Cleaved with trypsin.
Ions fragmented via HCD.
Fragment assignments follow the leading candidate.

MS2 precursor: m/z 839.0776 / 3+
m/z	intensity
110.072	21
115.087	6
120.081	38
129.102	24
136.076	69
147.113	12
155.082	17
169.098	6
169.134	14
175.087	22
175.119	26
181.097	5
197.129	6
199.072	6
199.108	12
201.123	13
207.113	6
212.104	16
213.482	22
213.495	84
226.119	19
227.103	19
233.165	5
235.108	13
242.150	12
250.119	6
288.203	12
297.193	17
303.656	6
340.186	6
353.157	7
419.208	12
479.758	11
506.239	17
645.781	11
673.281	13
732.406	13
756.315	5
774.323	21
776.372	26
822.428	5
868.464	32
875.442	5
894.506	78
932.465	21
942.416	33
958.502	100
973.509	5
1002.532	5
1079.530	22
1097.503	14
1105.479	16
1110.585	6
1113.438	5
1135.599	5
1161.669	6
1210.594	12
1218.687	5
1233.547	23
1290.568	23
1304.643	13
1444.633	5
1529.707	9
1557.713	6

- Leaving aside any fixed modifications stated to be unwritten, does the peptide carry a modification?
  Yes, list oxidation on M21.

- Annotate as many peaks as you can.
  y1 +R (175.119) | y3 +PM[Oxidation] (419.208) | y4 +S (506.239) | y6 +LL (732.406) | y8 +PE (958.502) | y8^2 (479.758) | b5 (673.281) | b6 +T (774.323) | b8 +PA (942.416) | b9 +Y (1105.479) | b10 +Q (1233.547) | b11 +G (1290.568) | b11^2 (645.781) | b13 +PG (1444.633) | b14 +I (1557.713) | y8-64 (894.506) | y10-18 (1110.585) | y11-64 (1161.669) | y12-64 (1218.687) | b6-18 (756.315) | GPG internal (212.104) | IPE internal (340.186) | immonium Y (136.076)

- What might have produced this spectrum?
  {"EREEETPAYQGPGIPELLSPM[Oxidation]R": "99%"}

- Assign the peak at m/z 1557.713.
  m/z 1557.713 is assigned as b14, that is, the first 14 residues (EREEETPAYQGPGI), charge 1+.

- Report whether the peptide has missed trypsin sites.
  Yes, 1: after R2.

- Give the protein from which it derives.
  Protein OS-9 (OS9, Q13438, Homo sapiens), residues 85 to 106.

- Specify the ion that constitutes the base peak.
  Ion: y8. m/z: 958.502. Corresponds to the last 8 residues (PELLSPMR), charge 1+.